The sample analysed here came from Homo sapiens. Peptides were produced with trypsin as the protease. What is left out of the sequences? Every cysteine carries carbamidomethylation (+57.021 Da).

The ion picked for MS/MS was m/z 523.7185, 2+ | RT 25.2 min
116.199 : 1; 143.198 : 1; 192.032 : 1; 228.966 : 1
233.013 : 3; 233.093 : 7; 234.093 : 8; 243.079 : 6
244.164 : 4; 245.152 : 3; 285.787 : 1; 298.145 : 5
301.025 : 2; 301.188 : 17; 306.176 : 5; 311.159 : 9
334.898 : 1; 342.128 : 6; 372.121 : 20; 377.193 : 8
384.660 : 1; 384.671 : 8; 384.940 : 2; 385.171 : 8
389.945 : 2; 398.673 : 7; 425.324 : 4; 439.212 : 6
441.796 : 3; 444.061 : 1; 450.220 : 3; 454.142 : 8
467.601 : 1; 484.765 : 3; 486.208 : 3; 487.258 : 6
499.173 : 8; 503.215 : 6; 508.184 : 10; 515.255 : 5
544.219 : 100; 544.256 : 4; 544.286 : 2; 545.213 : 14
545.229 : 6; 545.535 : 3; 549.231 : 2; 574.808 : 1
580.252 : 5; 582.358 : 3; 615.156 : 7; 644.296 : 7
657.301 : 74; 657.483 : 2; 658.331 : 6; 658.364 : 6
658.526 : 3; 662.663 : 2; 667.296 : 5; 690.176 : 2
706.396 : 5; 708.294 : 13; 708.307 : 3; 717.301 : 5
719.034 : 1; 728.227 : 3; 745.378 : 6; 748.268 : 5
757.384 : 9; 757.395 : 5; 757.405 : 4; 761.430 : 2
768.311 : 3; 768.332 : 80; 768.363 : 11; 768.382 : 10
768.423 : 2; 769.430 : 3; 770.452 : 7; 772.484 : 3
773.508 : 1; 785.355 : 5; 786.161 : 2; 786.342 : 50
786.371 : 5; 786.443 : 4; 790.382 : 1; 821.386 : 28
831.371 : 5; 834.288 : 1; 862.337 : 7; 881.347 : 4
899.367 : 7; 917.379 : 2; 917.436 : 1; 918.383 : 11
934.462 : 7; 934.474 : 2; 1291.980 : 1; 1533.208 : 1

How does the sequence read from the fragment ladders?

Given a precursor m/z of 523.7185 and a charge of 2+, the neutral mass equals 1045.422 Da.

y ladder from the C-terminus, baseline water + proton = 19.018:
y2 244.164: +225.146 = a gap, perhaps K + P
y3 301.188: +57.024 = G
y4 544.219: +243.031 = Y(+79.97)
y5 657.301: +113.082 = L/I
y6 786.342: +129.041 = E
y7 917.379: +131.037 = M
From the last y ion to the whole peptide (MH+): 129.05 = E

What the steps support is EMELY[+79.9663]G[225.146]; they leave the rest open. Any L could be I.

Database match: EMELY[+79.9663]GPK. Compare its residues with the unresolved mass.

Gap 225.146 -> PK (225.148)
Its calculated mass is 1045.419 Da, and the precursor gives 1045.422.

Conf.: confident
Fragment matches:
a2: 233.093
b2-H2O: 243.079
y2: 244.164
y3: 301.188
b3-H2O: 372.121
y6-H2O++: 384.671
b4: 503.215
y4: 544.219
y5: 657.301
b5-H2O: 728.227
y6-H2O: 768.332
y6: 786.342
y7-H2O: 899.367
y7: 917.379